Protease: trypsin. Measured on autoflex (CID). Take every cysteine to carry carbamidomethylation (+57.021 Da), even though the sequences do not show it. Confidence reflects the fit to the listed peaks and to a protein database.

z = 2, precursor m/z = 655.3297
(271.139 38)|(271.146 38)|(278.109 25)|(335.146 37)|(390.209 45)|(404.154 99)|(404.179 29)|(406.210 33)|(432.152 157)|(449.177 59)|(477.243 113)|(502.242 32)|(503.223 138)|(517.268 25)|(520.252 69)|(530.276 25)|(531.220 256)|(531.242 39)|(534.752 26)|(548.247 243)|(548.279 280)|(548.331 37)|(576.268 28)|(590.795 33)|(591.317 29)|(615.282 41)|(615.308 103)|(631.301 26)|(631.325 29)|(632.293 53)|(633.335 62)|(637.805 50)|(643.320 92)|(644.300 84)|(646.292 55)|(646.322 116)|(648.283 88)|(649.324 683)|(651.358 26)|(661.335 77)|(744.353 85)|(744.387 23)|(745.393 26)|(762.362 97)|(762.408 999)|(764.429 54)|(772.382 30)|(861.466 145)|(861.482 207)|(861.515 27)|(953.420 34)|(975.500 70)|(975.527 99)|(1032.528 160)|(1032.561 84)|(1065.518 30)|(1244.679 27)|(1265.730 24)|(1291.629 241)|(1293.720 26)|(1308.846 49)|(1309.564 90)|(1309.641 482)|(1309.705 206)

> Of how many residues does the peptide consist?
Residues: 13.

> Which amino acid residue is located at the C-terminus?
R, that is, arginine.

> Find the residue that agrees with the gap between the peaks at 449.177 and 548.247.
Observed difference: 99.070. Matching residue: valine (V). Residue mass: 99.068.

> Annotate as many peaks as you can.
| m/z | ion |
|---|---|
| 390.209 | y3+ |
| 477.243 | y4+ |
| 548.279 | y5+ |
| 649.324 | y6+ |
| 762.408 | y7+ |
| 861.482 | y8+ |
| 975.527 | y9+ |
| 1032.528 | y10+ |
| 278.109 | b3+ |
| 449.177 | b5+ |
| 548.247 | b6+ |
| 661.335 | b7+ |
| 530.276 | y5-H2O+ |
| 531.242 | y5-NH3+ |
| 631.325 | y6-H2O+ |
| 632.293 | y6-NH3+ |
| 744.387 | y7-H2O+ |
| 745.393 | y7-NH3+ |
| 432.152 | b5-NH3+ |
| 531.220 | b6-NH3+ |
| 643.320 | b7-H2O+ |
| 644.300 | b7-NH3+ |
| 744.353 | b8-H2O+ |
| 520.252 | a6+ |
| 633.335 | a7+ |
| 646.322 | prec-H2O++ |
| 1309.641 | prec+ |
| 271.139 | internal GNV |

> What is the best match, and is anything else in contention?
GGYGNVLTASQSR
Probability correct: 99%
Alternative assignments: none found

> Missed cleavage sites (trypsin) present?
Count: 0.

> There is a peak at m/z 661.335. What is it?
The ion at m/z 661.335 is b7+, corresponding to the first 7 residues (GGYGNVL), charge 1+.

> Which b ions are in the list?
b3, b5, b6 and b7.

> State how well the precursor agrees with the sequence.
Against the calculated m/z of 655.3284, the error is +2.0 ppm.